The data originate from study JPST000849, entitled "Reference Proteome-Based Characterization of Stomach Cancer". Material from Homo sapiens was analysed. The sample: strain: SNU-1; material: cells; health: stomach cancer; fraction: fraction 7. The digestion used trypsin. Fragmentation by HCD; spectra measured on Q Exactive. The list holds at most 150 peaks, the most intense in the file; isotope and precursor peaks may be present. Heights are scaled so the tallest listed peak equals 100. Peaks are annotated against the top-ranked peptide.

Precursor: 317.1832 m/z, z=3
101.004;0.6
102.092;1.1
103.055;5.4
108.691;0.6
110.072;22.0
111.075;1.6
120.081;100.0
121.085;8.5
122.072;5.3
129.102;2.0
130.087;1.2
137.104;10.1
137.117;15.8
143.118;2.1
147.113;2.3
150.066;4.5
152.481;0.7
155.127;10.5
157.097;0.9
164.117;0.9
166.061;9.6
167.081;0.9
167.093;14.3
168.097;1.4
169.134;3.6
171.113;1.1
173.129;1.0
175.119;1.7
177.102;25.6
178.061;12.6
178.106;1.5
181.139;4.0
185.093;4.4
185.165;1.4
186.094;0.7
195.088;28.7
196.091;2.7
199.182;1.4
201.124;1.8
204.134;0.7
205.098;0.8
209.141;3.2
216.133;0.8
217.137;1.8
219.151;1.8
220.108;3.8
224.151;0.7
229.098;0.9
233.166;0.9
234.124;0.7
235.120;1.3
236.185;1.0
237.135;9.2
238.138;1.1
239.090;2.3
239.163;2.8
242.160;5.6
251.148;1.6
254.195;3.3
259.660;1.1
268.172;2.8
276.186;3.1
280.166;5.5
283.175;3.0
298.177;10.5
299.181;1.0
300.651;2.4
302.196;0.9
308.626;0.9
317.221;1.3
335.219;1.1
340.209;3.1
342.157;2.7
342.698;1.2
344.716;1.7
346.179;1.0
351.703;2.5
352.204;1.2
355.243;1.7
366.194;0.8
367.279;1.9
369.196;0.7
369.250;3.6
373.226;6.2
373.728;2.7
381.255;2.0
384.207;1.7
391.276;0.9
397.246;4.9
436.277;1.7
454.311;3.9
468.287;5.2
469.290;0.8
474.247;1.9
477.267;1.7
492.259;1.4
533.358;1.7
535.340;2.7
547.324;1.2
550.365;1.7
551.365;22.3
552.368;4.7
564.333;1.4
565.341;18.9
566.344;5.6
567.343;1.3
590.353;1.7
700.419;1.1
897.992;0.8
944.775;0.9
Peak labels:
ion	m/z
immonium F	120.08
internal GH	195.09
a2+	177.10
y5+	551.37
immonium H	110.07
y1-H2O+	137.12
internal GH-CO	167.09
y1+	155.13
y8+++	298.18
immonium F iso1	121.09
y7++	373.23
internal PSLV	397.25
y5+ iso1	552.37
internal PS	185.09
y4+	454.31
y2+	254.20
y5++	276.19
y7++ iso1	373.73
internal FGH	342.16
internal GH iso1	196.09
y3+	367.28
internal SL	201.12
y5-H2O+	533.36
y6++	344.72
immonium H iso1	111.08
a2+ iso1	178.11
internal GH-CO iso1	168.10
internal HP	235.12
y2-H2O+	236.19
internal SL-CO	173.13
internal PS-H2O	167.08
internal PS-CO	157.10
b2+	205.10
a3+	234.12
internal PS iso1	186.09
ID: GFGHPSLVK[Label:13C(6)15N(2)], probability 98%
PTMs: a heavy SILAC label on K9; Molecular formula: C38[13C]6H68N10[15N]2O11; Precursor error: +0.5 ppm; Matched intensity: 61%; Bond coverage: 8 of 8; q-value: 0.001; Protein: Kynurenine--oxoglutarate transaminase 3 (KYAT3, Q6YP21); Precursor neutral mass: 948.528 Da; Order not fixed by the main ion series: none